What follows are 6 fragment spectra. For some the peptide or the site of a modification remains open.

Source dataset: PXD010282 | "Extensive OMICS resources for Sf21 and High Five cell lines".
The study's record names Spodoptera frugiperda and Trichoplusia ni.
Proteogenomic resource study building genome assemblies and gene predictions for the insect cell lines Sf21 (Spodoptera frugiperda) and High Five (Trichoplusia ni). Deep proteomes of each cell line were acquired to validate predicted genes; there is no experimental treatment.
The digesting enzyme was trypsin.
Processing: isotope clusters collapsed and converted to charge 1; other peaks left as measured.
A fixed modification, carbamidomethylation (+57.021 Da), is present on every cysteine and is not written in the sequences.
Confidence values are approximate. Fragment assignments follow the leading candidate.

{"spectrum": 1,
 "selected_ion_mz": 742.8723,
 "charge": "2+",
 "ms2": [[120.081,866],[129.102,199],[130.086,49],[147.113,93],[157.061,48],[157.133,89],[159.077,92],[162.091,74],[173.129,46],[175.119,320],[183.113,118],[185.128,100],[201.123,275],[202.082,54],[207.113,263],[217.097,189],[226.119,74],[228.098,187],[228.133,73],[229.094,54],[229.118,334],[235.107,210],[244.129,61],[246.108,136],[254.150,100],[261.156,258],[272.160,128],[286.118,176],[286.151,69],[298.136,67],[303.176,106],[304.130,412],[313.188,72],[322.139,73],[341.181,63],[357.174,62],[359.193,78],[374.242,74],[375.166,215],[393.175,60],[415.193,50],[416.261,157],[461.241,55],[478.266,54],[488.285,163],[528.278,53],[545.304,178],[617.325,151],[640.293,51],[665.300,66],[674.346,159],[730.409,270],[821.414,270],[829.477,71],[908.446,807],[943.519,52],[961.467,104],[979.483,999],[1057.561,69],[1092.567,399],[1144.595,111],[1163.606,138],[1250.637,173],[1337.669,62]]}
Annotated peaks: 175.119 -> y1, 303.176 -> y2, 416.261 -> y3, 545.304 -> y4, 674.346 -> y5, 821.414 -> y6, 908.446 -> y7, 979.483 -> y8, 1092.567 -> y9, 1163.606 -> y10, 1250.637 -> y11, 1337.669 -> y12, 235.107 -> b2, 322.139 -> b3, 393.175 -> b4, 286.151 -> y2-NH3, 528.278 -> y4-NH3, 961.467 -> y8-H2O, 217.097 -> b2-H2O, 304.130 -> b3-H2O, 375.166 -> b4-H2O, 207.113 -> a2, 157.133 -> int. AL-CO, 159.077 -> int. SA, 185.128 -> int. AL, 228.098 -> int. SSA-H2O, 246.108 -> int. SSA, 254.150 -> int. SAL-H2O, 272.160 -> int. SAL, 359.193 -> int. SSAL, 120.081 -> imm F
Possible identities: {"FSSALASFEELQR": "99%"}
Calculated monoisotopic mass: 1483.7307 Da; Precursor mass error: -0.4 ppm; Intensity explained: 67%; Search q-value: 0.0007; Protein: Eukaryotic translation initiation factor 3 subunit C (LOC118274724, A0A2H1V5U3); Measured neutral mass: 1483.730 Da; Stretches of unproven order: none

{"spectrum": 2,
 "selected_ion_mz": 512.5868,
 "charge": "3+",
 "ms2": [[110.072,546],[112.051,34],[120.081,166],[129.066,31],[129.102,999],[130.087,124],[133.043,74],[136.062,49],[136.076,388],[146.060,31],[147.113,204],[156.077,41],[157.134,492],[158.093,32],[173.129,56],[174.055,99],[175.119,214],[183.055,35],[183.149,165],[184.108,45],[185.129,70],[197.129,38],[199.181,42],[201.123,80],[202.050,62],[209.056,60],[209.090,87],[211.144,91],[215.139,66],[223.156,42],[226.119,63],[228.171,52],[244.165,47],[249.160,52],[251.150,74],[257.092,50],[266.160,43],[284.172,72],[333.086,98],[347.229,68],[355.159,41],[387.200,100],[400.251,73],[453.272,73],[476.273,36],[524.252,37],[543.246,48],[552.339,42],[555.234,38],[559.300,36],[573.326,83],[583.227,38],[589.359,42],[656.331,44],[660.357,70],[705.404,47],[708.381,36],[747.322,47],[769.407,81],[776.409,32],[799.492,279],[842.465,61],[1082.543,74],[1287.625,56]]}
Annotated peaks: 147.113 -> y1, 284.172 -> y2, 769.407 -> y7, 185.129 -> b2, 129.102 -> y1-H2O, 130.087 -> y1-NH3, 266.160 -> y2-H2O, 705.404 -> y7-CH4SO, 842.465 -> y8-CH4SO, 1287.625 -> y12-CH4SO, 157.134 -> a2, 333.086 -> int. GDC, 110.072 -> imm H, 133.043 -> imm C(cam)
Possible identities: {"AIGDCIHGPM(+15.99)LAHK": "60%", "another sequence or form": "40%"}
Measured neutral mass: 1534.739 Da

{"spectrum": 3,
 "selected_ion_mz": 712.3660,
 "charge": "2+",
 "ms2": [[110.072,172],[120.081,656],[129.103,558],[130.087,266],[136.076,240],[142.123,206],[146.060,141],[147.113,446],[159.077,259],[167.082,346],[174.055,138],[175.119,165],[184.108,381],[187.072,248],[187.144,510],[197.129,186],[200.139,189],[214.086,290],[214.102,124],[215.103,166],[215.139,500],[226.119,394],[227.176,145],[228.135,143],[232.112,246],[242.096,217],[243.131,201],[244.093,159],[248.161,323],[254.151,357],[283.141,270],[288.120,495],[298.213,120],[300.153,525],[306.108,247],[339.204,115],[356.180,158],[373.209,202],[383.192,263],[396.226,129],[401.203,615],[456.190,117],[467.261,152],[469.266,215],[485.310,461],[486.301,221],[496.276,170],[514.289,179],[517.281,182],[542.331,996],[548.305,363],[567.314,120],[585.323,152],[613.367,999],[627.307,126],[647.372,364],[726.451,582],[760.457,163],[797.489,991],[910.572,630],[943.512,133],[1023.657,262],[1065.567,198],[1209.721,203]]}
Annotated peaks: 147.113 -> y1, 248.161 -> y2, 548.305 -> y5, 647.372 -> y6, 760.457 -> y7, 1065.567 -> y9, 129.103 -> y1-H2O, 130.087 -> y1-NH3, 467.261 -> y8-NH3²⁺, 242.096 -> b2-H2O, 456.190 -> b4-H2O, 232.112 -> a2
Possible identities: {"QMVDW(+3.99)IVSNVTK": "40%", "another sequence or form": "60%"}
Measured neutral mass: 1422.717 Da

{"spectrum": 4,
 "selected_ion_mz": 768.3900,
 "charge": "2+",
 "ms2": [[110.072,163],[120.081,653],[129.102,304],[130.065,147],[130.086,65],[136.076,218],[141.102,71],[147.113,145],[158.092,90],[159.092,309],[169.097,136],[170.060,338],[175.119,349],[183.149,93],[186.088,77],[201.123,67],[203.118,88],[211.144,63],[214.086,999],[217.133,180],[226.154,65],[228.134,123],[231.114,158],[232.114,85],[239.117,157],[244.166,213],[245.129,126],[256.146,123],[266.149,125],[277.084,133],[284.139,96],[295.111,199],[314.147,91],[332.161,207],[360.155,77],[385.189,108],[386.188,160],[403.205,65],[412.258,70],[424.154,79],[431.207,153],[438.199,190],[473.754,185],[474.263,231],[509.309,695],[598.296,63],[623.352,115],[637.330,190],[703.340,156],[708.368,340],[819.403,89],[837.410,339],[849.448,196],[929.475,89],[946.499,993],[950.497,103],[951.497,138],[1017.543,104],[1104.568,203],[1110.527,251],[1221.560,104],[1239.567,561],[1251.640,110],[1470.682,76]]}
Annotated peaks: 147.113 -> y1, 244.166 -> y2, 412.258 -> y4, 509.309 -> y5, 623.352 -> y6, 849.448 -> y8, 946.499 -> y9, 473.754 -> y9²⁺, 1017.543 -> y10, 1104.568 -> y11, 1251.640 -> y12, 284.139 -> b2, 431.207 -> b3, 129.102 -> y1-H2O, 130.086 -> y1-NH3, 226.154 -> y2-H2O, 929.475 -> y9-NH3, 256.146 -> a2, 266.149 -> int. APP, 314.147 -> int. PFS-H2O, 332.161 -> int. PFS, 438.199 -> int. PPEN, 120.081 -> imm F, 159.092 -> imm W
Possible identities: {"WPFSAPPENPPAPK isolated at M+1": "99%"}
Calculated monoisotopic mass: 1533.7616 Da; Intensity explained: 43%; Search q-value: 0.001; Measured neutral mass: 1534.765 Da (M+1 peak); Stretches of unproven order: W1-P2, P7-E8, P11-A12

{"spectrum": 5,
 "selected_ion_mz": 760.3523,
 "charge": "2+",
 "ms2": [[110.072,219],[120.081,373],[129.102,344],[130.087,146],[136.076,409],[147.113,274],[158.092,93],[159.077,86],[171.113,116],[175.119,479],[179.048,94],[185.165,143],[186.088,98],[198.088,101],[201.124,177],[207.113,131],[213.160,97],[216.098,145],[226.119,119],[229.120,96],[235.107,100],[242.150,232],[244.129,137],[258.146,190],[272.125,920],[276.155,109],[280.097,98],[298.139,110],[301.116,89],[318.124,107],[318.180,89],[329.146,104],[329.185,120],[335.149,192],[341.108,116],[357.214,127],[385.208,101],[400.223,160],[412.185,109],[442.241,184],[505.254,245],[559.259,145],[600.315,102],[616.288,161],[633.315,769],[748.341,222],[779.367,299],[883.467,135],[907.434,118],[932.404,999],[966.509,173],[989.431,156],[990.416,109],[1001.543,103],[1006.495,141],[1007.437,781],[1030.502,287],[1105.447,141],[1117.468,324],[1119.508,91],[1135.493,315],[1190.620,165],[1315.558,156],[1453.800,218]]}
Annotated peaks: 175.119 -> y1, 335.149 -> y2, 505.254 -> y4, 633.315 -> y5, 748.341 -> y6, 1007.437 -> y8, 1135.493 -> y9, 272.125 -> b3, 385.208 -> b4, 158.092 -> y1-NH3, 318.124 -> y2-NH3, 616.288 -> y5-NH3, 932.404 -> y7-H2O, 989.431 -> y8-H2O, 990.416 -> y8-NH3, 244.129 -> a3, 357.214 -> a4, 171.113 -> int. GI, 185.165 -> int. VI-CO, 186.088 -> int. QG, 213.160 -> int. VI, 242.150 -> int. IQ, 301.116 -> int. DQG
Possible identities: {"GDVIQGW(+15.99)DQGICR": "75%", "another sequence or form": "25%"}
Measured neutral mass: 1518.690 Da

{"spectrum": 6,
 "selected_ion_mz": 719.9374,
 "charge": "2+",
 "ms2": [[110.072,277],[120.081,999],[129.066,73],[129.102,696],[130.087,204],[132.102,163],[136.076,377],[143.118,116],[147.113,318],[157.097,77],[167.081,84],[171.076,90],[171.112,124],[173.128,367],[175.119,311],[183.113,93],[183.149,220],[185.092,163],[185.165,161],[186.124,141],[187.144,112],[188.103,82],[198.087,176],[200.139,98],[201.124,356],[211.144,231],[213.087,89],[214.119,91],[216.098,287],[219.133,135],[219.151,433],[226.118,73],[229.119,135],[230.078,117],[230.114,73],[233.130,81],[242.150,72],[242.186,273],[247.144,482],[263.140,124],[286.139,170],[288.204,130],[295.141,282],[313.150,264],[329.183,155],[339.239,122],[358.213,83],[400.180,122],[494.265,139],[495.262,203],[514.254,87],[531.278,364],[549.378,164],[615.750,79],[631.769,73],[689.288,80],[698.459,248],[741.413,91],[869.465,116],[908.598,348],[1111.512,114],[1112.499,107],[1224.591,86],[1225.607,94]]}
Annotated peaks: 132.102 -> y1, 219.133 -> y2, 531.278 -> y5, 741.413 -> y7, 247.144 -> b2, 698.459 -> b6, 908.598 -> b8, 201.124 -> y2-H2O, 329.183 -> y3-H2O, 514.254 -> y5-NH3, 219.151 -> a2, 295.141 -> int. PSQ-H2O, 313.150 -> int. PSQ, 339.239 -> int. LKP, 400.180 -> int. PSQS, 120.081 -> imm F
Possible identities: {"FVLKPIPLPSQSL": "80%", "another sequence or form": "20%"}
Measured neutral mass: 1437.860 Da